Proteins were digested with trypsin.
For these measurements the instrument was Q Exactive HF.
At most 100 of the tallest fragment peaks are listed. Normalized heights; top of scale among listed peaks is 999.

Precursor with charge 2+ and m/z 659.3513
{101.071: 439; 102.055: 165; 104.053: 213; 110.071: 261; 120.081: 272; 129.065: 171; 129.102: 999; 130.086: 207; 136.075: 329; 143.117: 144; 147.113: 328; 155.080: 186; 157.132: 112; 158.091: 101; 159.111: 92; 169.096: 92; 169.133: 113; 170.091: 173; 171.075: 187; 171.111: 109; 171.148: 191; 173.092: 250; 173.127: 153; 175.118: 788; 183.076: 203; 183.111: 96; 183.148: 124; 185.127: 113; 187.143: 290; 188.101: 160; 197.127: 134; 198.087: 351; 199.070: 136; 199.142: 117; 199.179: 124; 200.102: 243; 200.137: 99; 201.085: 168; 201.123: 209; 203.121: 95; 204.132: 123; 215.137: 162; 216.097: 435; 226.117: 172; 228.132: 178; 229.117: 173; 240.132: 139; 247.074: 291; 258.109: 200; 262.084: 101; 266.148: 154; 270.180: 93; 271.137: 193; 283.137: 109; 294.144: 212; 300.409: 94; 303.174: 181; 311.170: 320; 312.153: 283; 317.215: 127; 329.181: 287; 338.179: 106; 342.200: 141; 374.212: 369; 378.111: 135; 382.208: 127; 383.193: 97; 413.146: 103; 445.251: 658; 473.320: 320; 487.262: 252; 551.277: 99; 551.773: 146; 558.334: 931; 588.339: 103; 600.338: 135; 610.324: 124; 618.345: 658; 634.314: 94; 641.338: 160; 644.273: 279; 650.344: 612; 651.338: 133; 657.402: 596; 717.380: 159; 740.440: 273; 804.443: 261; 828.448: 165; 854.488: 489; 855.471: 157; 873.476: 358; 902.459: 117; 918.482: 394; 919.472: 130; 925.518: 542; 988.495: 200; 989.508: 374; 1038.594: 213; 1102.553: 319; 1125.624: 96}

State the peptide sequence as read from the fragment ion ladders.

The precursor at m/z 659.3513, charge 2+, has a neutral mass of 1316.688 Da.

Start at 19.018 (water plus a proton) and follow the y series from the C-terminus:
y1 175.118: +156.100 = R
y2 303.174: +128.056 = Q
y3 374.212: +71.038 = A
y4 445.251: +71.039 = A
y5 558.334: +113.083 = L/I
y6 657.402: +99.068 = V
y7 804.443: +147.041 = M(+15.99)
y8 918.482: +114.039 = N
y9 989.508: +71.026 = A
The gap from the last y ion to the whole peptide (MH+) is 328.19, which corresponds to an open gap

In the b series, reading runs from the N-terminus and begins at a proton (1.007):
b2 216.097: +215.090 = possibly N + T, or Q + S (order not shown)
b3 329.181: +113.084 = L/I

That gives {215.090}LANM[+15.9949]VLAAQR; these steps do not settle the rest. Mass does not tell L from I, so L stands for either.

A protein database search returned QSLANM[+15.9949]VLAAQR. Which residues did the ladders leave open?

QS accounts for the 215.090 gap (calc. 215.091).
The peptide's calculated mass is 1316.687 Da.

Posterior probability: 0.99
Identified fragments:
m/z 101.07: a1
m/z 104.05: immonium M
m/z 158.09: y1-NH3
m/z 175.12: y1
m/z 188.10: a2
m/z 198.09: b2-H2O
m/z 199.07: b2-NH3
m/z 216.10: b2
m/z 271.14: internal-AAQ
m/z 303.17: y2
m/z 311.17: b3-H2O
m/z 312.15: b3-NH3
m/z 329.18: b3
m/z 374.21: y3
m/z 382.21: b4-H2O
m/z 383.19: b4-NH3
m/z 445.25: y4
m/z 558.33: y5
m/z 644.27: b6-NH3
m/z 650.34: prec-H2O++
m/z 657.40: y6
m/z 740.44: y7-CH4SO
m/z 804.44: y7
m/z 918.48: y8
m/z 925.52: y9-CH4SO
m/z 989.51: y9
m/z 1038.59: y10-CH4SO